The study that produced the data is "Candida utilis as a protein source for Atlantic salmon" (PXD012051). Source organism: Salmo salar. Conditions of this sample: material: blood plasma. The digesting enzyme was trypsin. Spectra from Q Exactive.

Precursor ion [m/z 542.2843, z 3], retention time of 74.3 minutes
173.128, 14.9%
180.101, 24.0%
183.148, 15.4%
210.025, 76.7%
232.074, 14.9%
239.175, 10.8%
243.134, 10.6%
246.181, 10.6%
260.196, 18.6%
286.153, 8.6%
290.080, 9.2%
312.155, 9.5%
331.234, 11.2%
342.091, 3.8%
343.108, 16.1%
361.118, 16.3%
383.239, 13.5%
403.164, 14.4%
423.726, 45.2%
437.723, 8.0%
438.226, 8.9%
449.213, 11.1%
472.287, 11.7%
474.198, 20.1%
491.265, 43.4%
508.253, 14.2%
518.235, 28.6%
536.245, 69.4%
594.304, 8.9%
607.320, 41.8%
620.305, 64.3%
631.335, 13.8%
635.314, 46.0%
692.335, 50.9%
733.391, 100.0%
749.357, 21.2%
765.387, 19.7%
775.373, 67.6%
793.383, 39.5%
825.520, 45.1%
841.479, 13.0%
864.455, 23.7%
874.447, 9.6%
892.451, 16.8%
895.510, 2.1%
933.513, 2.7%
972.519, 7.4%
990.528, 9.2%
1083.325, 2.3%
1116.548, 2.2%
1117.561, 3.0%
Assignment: REYSVGTVLEC(cam)AIK
Confidence in the match: 99%
Runners-up: -
PTMs: carbamidomethylation on C11
Theoretical neutral mass: 1623.8290 Da
Mass error: +1.2 ppm
Explained intensity: 70%
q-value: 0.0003
Protein: Plasminogen (plg, A0A1S3S8H0)
Protein positions: 38-51
Measured neutral mass: 1623.831 Da
Order not fixed by the main ion series: R1-E2, I13-K14
Explained peaks:
733.39  y6
536.25  b4
775.37  b7-H2O
620.31  y5
692.34  b6
635.31  b5
491.27  y4
607.32  a5
793.38  b7
518.24  b4-H2O
864.46  a8
474.20  int(LEC(cam)A)
765.39  a7
260.20  y2
892.45  b8
361.12  int(EC(cam)A)
343.11  int(EC(cam)A-H2O)
232.07  int(C(cam)A)
403.16  int(LEC(cam))
508.25  a4
331.23  y3
449.21  b3
243.13  int(LE)
874.45  b8-H2O
290.08  int(EC(cam))
990.53  y9
438.23  b8-H2O++ 13C
286.15  b2
437.72  b8-H2O++
972.52  y9-H2O
933.51  y8